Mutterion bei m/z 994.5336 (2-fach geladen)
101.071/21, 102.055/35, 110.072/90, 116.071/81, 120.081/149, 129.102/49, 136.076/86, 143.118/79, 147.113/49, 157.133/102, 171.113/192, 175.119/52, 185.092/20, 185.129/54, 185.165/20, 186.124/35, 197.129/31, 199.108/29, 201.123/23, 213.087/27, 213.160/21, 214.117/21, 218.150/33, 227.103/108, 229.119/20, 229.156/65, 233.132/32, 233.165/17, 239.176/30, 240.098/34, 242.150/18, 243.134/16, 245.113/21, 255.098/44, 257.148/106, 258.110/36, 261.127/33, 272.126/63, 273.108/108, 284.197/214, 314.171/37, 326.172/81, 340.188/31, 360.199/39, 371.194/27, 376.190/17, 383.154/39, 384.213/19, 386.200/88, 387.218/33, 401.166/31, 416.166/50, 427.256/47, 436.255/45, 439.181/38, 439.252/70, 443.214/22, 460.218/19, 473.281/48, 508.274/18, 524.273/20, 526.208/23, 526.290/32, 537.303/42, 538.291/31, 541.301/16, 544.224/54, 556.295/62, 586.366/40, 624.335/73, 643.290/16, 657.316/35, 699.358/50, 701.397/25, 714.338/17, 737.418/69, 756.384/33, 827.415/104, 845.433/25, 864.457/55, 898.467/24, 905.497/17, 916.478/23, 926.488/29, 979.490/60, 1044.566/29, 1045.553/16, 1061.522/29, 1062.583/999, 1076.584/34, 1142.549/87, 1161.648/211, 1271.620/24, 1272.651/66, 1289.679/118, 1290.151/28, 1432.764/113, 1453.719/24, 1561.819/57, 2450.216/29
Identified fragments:
imm(Q): 101.071
imm(E): 102.055
imm(F): 120.081
y1-18: 129.102
a2: 143.118
y1: 147.113
b2: 171.113
int(VL-28): 185.165
int(VP): 197.129
int(PE-28): 199.108
y2-17: 201.123
int(VL): 213.160
y2: 218.150
int(PE): 227.103
int(EV): 229.119
int(LE[Methyl]-28): 229.156
int(E[Methyl]E-28): 245.113
int(E[Methyl]E-18): 255.098
int(LE[Methyl]): 257.148
int(E[Methyl]Q): 272.126
int(E[Methyl]E): 273.108
b3: 284.197
int(VPE): 326.172
int(E[Methyl]QV): 371.194
int(EE[Methyl]Q-18): 383.154
int(EE[Methyl]Q): 401.166
int(E[Methyl]EE[Methyl]): 416.166
b4: 427.256
y4: 436.255
int(PEVL): 439.252
int(PEVLS): 526.290
y5: 537.303
b5-18: 538.291
int(E[Methyl]EE[Methyl]Q): 544.224
b5: 556.295
y6: 624.335
b6: 699.358
y7: 737.418
b7: 827.415
b8: 926.488
y10-18: 1044.566
y10-17: 1045.553
y10: 1062.583
y11: 1161.648
y13: 1432.764
y14: 1561.819
Best candidate: AVLE[Methyl]EE[Methyl]QVPEVLSTFAAK - good, 90%
Mods: methylation on E4 and methylation on E6
Molecular formula: C90H146N20O30
Monoisotopic mass: 1987.0514 Da
Mass error: +0.6 ppm
Cleavages seen: 13 of 17
Taxon: Bacillus subtilis

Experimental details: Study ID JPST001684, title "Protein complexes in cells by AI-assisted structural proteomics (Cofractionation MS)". Source species: Bacillus subtilis subsp. subtilis str. 168. Sample conditions: strain: 168. Digestion protease: trypsin. The spectra were recorded on Q Exactive.